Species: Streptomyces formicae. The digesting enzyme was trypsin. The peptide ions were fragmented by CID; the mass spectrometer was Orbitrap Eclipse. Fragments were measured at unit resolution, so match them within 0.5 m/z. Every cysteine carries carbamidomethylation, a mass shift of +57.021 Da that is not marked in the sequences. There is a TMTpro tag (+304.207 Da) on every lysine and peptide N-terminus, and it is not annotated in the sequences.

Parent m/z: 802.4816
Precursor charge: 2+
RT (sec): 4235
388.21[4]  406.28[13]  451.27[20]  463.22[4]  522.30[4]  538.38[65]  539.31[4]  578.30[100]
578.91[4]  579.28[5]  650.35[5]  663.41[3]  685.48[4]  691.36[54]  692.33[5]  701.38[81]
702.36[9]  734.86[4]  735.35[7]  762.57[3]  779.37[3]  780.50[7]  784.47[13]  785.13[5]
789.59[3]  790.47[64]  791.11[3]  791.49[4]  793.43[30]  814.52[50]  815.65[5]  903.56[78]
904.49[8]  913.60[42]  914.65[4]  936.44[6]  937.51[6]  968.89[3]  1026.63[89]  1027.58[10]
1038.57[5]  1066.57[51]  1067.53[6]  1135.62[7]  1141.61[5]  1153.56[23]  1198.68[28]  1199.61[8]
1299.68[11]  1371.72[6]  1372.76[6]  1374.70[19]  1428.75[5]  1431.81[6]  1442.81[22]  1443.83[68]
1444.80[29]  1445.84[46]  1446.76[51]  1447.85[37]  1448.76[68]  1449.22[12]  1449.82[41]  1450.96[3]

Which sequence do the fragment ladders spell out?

The precursor appears at m/z 802.4816 with charge 2+; its neutral mass is 1602.949 Da.

y ions, from the C-terminus, starting at water plus a proton (19.018):
y1 451.27: +432.25 = K(+304.21)
y2 538.38: +87.11 = S
y3 701.38: +163.00 = Y
y4 814.52: +113.14 = L/I
y5 913.60: +99.08 = V
y6 1026.63: +113.03 = L/I
y7 1141.61: +114.98 = D
y8 1198.68: +57.07 = G
From the end of the y ladder to the whole peptide (MH+): 405.28 = T with the terminal +304.21

Start at 1.007 (a proton) and follow the b series from the N-terminus:
b1 406.28: +405.27 = T with the terminal +304.21
b2 463.22: +56.94 = G
b3 578.30: +115.08 = D
b4 691.36: +113.06 = L/I
b5 790.47: +99.11 = V
b6 903.56: +113.09 = L/I
b7 1066.57: +163.01 = Y
b8 1153.56: +86.99 = S
Going from the last b ion to the whole peptide (MH+ minus water): 432.39 = K(+304.21)

The spectrum matches TGDIVLYSK, whose calculated mass is 1602.948 Da. These steps cannot tell L from I.

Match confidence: confident, 99%
Matched peaks:
406.28	b1
451.27	y1
463.22	b2
538.38	y2
539.31	y2 13C
578.30	b3
663.41	a4
691.36	b4
692.33	b4 13C
701.38	y3
702.36	y3 13C
790.47	b5
793.43	p-H2O^2+
814.52	y4
815.65	y4 13C
903.56	b6
904.49	b6 13C
913.60	y5
914.65	y5 13C
1026.63	y6
1027.58	y6 13C
1038.57	a7
1066.57	b7
1067.53	b7 13C
1135.62	b8-H2O
1141.61	y7
1153.56	b8
1198.68	y8
1199.61	y8 13C